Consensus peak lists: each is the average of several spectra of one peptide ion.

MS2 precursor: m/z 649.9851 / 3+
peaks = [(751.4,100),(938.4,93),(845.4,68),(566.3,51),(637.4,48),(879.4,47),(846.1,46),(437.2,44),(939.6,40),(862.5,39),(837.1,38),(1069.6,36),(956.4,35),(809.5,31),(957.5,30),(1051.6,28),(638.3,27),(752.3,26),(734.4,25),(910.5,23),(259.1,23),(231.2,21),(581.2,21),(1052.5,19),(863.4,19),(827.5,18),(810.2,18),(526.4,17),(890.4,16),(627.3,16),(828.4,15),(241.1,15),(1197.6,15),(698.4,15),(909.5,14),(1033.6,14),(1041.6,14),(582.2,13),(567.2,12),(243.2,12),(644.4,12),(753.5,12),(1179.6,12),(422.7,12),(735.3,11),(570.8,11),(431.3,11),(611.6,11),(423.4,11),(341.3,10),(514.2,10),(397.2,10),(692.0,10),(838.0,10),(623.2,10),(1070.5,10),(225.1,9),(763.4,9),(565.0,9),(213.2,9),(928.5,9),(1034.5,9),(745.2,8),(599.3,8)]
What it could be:
1. EEALRVEELQNAEFDR (confidence 99%)
Modified residues: none
Calculated monoisotopic mass: 1946.9334 Da
Matched intensity: 57%
Protein's organism: Escherichia coli
Order taken from the database: L4-V6, F14-R16
Peak assignments: 437.2 (y3 +FDR), 566.3 (y4 +E), 637.4 (y5 +A), 751.4 (y6 +N), 879.4 (y7 +Q), 810.2 (y13^2), 845.4 (y14^2 +A), 259.1 (b2 +EE), 698.4 (b6), 827.5 (b7 +E), 956.4 (b8 +E), 1069.6 (b9 +L), 1197.6 (b10 +Q), 692.0 (b12^2 +NA), 241.1 (b2-18), 938.4 (b8-18), 1051.6 (b9-18), 526.4 (b9-18^2), 1179.6 (b10-18), 231.2 (a2), 599.3 (b5 or b10^2), 567.2 (y4+i), 752.3 (y6+i), 939.6 (b8-18+i), 1052.5 (b9-18+i), 1070.5 (b9+i)

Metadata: Sample species: Escherichia coli. Note that fragmentation was by HCD. Fragment masses are of low resolution, good to about 0.5 m/z.